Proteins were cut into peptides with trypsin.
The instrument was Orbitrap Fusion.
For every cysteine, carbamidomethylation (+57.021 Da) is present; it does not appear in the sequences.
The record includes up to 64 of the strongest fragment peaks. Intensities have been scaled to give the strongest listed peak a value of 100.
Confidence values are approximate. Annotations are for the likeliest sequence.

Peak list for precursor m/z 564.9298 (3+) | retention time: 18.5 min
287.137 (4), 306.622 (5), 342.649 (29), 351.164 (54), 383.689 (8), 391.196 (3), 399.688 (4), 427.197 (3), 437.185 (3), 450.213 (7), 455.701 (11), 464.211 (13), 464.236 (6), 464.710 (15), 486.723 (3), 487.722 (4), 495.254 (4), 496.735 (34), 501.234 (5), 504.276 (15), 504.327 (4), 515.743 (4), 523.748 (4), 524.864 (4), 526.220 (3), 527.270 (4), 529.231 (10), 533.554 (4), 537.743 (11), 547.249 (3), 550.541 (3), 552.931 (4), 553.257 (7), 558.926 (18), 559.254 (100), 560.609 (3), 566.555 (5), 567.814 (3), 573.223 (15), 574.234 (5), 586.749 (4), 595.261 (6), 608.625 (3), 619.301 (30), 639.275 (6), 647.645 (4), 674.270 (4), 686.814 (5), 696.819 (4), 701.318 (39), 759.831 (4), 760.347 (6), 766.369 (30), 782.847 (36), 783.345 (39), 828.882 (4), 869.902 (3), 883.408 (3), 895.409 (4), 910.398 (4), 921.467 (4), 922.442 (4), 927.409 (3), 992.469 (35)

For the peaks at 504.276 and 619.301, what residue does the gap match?
Gap: 115.025 | Match: aspartate (D) | Residue mass: 115.027

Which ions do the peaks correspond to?
287.137 y2-17, 342.649 b6-17^2, 351.164 b6^2, 383.689 y6^2, 399.688 b7^2, 455.701 b8-17^2, 464.211 b8^2, 464.710 b8^2 13C, 496.735 y8^2, 504.276 y4, 529.231 b9-17^2, 537.743 b9^2, 558.926 p-18^3, 559.254 p-17^3, 586.749 b10-17^2, 595.261 b10^2, 619.301 y5, 696.819 y11^2, 701.318 b6, 759.831 b13^2, 766.369 y6, 782.847 y13^2, 783.345 y13^2 13C, 895.409 y7, 927.409 b8, 992.469 y8

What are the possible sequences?
  KGDREDPEFDSLER: 0.99

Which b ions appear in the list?
b6, b7, b8, b9, b10 and b13.

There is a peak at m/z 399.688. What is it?
m/z 399.688 represents b7^2, namely the first 7 residues (KGDREDP), charge 2+.

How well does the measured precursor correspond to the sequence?
The calculated value is m/z 564.9323, and the resulting error is -4.4 ppm.

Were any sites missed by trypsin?
2 in total, after K1 and R4.